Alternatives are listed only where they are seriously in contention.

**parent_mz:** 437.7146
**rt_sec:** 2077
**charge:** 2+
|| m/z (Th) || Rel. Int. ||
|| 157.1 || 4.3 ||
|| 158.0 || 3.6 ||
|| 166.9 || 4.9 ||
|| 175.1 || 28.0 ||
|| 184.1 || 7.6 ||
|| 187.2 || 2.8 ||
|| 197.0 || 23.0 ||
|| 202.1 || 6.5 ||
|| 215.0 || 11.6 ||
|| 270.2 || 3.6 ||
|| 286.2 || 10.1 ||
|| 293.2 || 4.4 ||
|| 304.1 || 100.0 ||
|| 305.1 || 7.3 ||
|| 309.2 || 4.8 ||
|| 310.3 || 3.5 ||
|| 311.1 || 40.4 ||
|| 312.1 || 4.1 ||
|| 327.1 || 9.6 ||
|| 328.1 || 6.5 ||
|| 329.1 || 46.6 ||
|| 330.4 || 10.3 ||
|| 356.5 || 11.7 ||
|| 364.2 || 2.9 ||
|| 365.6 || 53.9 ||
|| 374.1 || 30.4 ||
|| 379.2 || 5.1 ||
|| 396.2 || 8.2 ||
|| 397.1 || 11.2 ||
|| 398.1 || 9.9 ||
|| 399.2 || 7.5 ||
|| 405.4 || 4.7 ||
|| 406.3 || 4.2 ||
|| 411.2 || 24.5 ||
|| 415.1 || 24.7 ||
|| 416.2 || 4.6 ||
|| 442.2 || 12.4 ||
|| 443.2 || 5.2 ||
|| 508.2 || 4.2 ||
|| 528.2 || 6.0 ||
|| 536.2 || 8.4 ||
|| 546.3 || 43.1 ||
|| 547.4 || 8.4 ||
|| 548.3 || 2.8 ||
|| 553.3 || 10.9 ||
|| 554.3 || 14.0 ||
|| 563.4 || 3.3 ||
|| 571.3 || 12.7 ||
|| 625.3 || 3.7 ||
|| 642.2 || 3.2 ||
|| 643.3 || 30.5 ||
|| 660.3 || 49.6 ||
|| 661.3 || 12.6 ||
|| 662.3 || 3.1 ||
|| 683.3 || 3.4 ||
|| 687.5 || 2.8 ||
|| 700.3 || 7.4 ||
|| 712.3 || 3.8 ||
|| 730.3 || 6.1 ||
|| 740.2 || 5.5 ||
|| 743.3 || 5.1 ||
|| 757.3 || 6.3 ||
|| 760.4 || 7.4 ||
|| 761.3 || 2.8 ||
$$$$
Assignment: (+27.99)-VSNLEER
Conf.: probable
Formula: C35H59N11O15; Theoretical neutral mass: 873.4192 Da; Matched intensity: 65%; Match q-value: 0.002; Observed mass: 873.415 Da
Peak identities: y1-H2O+ (157.1), y1+ (175.1), b2-H2O+ (197.0), b2+ (215.0), y2-H2O+ (286.2), y2+ (304.1), b3-H2O+ (311.1), b3+ (329.1), y6++ (374.1), y3-H2O+ (415.1), b4+ (442.2), y4-H2O+ (528.2), y4+ (546.3), y4+ M+1 (547.4), b5-H2O+ (553.3), b5-NH3+ (554.3), b5+ (571.3), y5-H2O+ (642.2), y5-NH3+ (643.3), y5+ (660.3), y5+ M+1 (661.3), b6-NH3+ (683.3), b6+ (700.3), y6-NH3+ (730.3)

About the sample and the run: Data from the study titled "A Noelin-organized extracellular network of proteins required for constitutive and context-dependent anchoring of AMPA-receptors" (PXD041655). The study covers Mus musculus and Rattus norvegicus. Experimental condition: method: Orbitrap Elite, nanoLC-MS/MS, CID top-10, positive; genotype: wild type; treatment: affinity purification with anti-His-tag antibody. Digestion enzyme: trypsin. These are CID spectra. Fragments were measured at unit resolution, so match them within 0.5 m/z.